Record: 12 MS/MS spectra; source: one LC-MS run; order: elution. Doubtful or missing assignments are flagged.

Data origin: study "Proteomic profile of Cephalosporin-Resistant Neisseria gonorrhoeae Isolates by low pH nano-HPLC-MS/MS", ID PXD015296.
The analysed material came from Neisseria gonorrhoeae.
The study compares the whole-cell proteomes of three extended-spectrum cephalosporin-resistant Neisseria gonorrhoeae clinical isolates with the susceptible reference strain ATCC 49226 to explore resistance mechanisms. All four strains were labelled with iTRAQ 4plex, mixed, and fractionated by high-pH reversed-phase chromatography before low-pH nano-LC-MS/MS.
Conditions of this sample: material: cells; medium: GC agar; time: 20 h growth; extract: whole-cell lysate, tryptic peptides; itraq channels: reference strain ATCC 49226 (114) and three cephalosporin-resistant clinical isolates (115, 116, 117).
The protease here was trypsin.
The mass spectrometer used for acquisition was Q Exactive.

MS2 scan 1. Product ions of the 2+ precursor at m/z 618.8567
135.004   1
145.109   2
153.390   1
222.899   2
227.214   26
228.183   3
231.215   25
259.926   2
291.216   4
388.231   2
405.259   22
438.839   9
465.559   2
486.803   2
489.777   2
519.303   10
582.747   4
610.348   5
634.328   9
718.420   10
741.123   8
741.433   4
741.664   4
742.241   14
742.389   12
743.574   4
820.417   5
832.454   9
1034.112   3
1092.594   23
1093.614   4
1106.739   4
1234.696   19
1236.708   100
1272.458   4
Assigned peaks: prec+ at 1236.708, y3+ at 405.259, b5+ at 718.420, y4+ at 519.303, b6+ at 832.454, prec-NH3++ at 610.348, y1+ at 291.216, y3-NH3+ at 388.231, intact tag at 145.109
Candidate sequences:
1. [iTRAQ4plex]-GFRNVNGGK[iTRAQ4plex], possible, 55%

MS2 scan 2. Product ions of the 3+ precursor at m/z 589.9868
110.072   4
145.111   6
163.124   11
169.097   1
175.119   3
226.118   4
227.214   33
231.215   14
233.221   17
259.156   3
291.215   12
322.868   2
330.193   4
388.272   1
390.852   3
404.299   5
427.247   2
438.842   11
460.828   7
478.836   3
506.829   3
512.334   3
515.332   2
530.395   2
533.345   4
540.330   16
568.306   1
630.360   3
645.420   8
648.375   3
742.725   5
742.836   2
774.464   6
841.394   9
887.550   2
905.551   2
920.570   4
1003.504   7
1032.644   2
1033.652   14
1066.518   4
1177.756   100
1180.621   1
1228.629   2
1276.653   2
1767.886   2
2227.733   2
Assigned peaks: no ion series assigned
Candidate sequences: no reliable match

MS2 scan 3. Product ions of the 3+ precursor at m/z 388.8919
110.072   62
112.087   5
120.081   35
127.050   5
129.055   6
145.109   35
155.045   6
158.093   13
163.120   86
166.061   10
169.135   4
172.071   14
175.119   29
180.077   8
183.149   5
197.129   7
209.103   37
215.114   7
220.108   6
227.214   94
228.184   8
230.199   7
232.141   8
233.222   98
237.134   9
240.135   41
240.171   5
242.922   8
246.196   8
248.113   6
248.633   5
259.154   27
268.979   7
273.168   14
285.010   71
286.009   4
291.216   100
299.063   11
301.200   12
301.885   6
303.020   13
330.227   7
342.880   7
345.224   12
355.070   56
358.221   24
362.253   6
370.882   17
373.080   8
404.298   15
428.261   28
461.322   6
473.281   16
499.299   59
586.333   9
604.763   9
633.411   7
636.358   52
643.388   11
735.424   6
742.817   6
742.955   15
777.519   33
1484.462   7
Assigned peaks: no ion series assigned
Candidate sequences: unknown

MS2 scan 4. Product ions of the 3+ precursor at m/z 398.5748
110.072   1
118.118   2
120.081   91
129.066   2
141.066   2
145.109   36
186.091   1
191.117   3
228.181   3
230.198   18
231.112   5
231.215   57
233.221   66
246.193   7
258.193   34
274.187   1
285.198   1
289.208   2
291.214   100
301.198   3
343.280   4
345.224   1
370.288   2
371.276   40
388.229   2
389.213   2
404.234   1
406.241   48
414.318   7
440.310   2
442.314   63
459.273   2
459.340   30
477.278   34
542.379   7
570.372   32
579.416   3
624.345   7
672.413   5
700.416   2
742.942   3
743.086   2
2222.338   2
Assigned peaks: no ion series assigned
Candidate sequences: not identified

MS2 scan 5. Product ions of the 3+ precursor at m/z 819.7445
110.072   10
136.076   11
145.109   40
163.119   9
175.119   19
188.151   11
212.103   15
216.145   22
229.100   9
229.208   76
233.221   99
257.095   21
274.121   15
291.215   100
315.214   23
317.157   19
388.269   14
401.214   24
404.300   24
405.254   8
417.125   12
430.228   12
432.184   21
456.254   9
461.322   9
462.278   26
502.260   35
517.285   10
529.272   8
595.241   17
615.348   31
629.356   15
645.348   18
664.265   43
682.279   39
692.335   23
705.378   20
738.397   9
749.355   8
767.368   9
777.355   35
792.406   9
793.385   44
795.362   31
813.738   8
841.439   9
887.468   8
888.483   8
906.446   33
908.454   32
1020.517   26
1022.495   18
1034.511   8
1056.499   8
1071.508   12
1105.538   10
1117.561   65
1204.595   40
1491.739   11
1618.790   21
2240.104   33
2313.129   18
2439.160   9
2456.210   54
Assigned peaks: no ion series assigned
Candidate sequences: unassigned

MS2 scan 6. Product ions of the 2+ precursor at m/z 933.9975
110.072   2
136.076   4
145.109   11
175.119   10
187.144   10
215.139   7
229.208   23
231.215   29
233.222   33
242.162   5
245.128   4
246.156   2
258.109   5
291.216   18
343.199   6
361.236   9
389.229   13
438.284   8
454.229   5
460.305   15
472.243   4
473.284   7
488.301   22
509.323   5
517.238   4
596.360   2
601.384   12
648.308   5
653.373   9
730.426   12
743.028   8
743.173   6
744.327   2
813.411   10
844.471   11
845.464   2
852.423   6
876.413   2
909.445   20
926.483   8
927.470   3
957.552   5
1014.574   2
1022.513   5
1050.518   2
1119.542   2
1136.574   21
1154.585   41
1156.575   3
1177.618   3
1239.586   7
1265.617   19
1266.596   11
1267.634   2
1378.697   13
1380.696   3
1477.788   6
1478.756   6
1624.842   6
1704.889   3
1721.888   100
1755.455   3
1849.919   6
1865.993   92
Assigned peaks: no ion series assigned
Candidate sequences: unidentified

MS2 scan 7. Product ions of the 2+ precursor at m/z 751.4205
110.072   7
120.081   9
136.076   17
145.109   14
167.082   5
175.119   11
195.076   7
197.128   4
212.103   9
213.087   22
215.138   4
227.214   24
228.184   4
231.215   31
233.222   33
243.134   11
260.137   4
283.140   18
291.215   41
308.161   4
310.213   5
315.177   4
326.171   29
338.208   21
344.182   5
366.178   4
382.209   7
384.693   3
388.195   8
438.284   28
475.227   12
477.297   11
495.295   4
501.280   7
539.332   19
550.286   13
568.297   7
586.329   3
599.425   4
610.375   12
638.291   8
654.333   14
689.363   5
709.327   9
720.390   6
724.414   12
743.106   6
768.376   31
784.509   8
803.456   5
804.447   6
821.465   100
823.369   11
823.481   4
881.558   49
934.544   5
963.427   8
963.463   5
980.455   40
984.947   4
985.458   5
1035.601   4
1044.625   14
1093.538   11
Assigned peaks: no ion series assigned
Candidate sequences: no reliable match

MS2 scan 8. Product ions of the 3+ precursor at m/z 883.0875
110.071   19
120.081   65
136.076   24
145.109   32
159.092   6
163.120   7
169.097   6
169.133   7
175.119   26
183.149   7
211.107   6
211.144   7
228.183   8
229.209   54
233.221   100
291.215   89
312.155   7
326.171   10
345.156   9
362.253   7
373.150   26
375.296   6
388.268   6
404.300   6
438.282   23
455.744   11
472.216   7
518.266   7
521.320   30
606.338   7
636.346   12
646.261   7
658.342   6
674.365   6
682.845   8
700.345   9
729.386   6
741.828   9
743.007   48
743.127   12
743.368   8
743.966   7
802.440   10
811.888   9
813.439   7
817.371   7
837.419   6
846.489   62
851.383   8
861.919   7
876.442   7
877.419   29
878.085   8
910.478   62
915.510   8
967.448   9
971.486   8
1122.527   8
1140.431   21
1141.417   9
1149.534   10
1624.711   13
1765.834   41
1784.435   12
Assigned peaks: no ion series assigned
Candidate sequences: no confident match

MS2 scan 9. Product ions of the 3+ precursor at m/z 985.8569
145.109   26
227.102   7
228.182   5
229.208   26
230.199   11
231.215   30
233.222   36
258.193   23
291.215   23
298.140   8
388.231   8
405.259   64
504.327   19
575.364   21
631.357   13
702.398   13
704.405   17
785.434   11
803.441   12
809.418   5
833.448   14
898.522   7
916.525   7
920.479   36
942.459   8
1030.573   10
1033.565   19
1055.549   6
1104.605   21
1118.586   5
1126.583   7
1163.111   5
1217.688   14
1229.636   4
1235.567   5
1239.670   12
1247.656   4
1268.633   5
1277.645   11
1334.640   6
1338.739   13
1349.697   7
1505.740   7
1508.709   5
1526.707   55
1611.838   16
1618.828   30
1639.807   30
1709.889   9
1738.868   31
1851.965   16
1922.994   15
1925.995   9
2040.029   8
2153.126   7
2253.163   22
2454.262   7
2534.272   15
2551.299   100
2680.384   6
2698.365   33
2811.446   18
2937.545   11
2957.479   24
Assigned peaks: no ion series assigned
Candidate sequences: unidentified

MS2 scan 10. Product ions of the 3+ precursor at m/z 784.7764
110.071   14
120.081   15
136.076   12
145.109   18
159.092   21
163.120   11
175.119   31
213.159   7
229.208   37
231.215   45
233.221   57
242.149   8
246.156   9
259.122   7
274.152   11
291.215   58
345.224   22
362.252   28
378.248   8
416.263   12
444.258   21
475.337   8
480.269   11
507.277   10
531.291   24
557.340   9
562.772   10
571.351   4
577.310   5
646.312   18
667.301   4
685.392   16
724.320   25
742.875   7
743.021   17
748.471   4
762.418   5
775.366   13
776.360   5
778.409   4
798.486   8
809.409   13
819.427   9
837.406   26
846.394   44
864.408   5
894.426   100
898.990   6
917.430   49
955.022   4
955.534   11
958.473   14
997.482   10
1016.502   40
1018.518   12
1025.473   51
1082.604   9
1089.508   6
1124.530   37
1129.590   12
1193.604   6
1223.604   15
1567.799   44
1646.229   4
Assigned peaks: no ion series assigned
Candidate sequences: no confident match
Some peaks fit a peptide that may have been co-isolated: [iTRAQ4plex]-TFNC[Carbamidomethyl]GIGMVVIVAAEDADAVR, 3+, precursor 784.73. Ions: y1+ at 175.119, y3+ at 345.224, y5+ at 531.291, y6+ at 646.312, b4+ at 667.301, b5+ at 724.320, b6+ at 837.406, y8+ at 846.394, b7+ at 894.426, y9+ at 917.430, y10+ at 1016.502, b8+ at 1025.473, b9+ at 1124.530, y11+ at 1129.590, b10+ at 1223.604

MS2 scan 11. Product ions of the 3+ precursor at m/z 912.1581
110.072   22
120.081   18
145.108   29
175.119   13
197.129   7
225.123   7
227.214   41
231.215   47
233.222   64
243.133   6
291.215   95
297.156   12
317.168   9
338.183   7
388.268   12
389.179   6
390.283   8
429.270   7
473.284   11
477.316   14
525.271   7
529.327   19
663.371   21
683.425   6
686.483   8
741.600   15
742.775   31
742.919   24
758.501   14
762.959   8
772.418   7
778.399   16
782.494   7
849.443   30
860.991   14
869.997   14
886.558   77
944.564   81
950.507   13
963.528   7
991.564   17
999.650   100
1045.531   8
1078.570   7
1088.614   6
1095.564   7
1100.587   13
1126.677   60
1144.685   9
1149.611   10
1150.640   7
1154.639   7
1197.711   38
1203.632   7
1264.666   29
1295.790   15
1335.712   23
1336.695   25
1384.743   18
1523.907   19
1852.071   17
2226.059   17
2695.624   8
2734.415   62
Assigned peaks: no ion series assigned
Candidate sequences: no confident match

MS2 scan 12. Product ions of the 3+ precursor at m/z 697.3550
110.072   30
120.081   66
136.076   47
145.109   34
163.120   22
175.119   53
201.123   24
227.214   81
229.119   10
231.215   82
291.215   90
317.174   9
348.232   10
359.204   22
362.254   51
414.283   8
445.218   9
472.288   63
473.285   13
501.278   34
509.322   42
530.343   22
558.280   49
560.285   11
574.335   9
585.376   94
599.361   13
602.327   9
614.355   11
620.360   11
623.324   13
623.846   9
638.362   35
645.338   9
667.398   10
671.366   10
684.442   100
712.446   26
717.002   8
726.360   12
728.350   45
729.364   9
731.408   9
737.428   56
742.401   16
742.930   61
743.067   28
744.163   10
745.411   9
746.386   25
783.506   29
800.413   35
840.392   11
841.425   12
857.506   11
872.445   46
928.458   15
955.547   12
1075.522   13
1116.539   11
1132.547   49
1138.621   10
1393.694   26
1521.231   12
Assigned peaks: imm(F) at 120.081, y1+ at 175.119, y10+ at 1132.547, imm(Y) at 136.076, y16-NH3++ at 872.445, intact tag at 145.109, b6+ at 746.386, y8+ at 928.458, y5+ at 623.324, y9+ at 1075.522, b3+ at 445.218, b6-NH3+ at 729.364, b5+ at 645.338
Candidate sequences:
1. [iTRAQ4plex]-QGDTVTLVGFGTFYVGER, likely, 70%